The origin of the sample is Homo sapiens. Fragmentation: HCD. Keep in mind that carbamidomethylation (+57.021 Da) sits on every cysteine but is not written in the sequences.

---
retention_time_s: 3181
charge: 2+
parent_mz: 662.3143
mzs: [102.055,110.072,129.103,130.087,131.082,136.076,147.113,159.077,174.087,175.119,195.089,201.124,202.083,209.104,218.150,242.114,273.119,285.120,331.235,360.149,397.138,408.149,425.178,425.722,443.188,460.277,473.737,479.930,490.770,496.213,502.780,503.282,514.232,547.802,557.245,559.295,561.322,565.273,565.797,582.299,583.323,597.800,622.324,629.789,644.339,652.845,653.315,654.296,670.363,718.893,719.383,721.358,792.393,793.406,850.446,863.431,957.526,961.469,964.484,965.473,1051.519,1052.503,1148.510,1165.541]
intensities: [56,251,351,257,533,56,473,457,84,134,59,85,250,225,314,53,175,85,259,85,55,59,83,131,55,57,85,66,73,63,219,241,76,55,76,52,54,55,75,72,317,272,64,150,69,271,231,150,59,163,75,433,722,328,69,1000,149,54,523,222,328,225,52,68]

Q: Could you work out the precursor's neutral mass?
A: The value is 1322.614 Da, the product of (m/z − 1.00728) and 2.

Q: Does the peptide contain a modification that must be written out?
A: No, none to report.

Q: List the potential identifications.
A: SANSTAACTELAK
Confidence in the match: almost certain
Not ruled out: none in contention

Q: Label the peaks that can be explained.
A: 102.055 (immonium E) | 129.103 (y1-H2O+) | 130.087 (y1-NH3+) | 131.082 (a2+) | 147.113 (y1+) | 159.077 (b2+) | 174.087 (int. NS-CO) | 201.124 (y2-NH3+) | 202.083 (int. NS) | 218.150 (y2+) | 273.119 (b3+) | 331.235 (y3+) | 360.149 (b4+) | 443.188 (b5-H2O+) | 460.277 (y4+) | 473.737 (y9-H2O++) | 514.232 (b6-H2O+) | 561.322 (y5+) | 653.315 (precursor-H2O++) | 721.358 (y6+) | 792.393 (y7+) | 863.431 (y8+) | 964.484 (y9+) | 1051.519 (y10+) | 1148.510 (y11-NH3+) | 1165.541 (y11+)

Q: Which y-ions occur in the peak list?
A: y1, y2, y3, y4, y5, y6, y7, y8, y9, y10 and y11.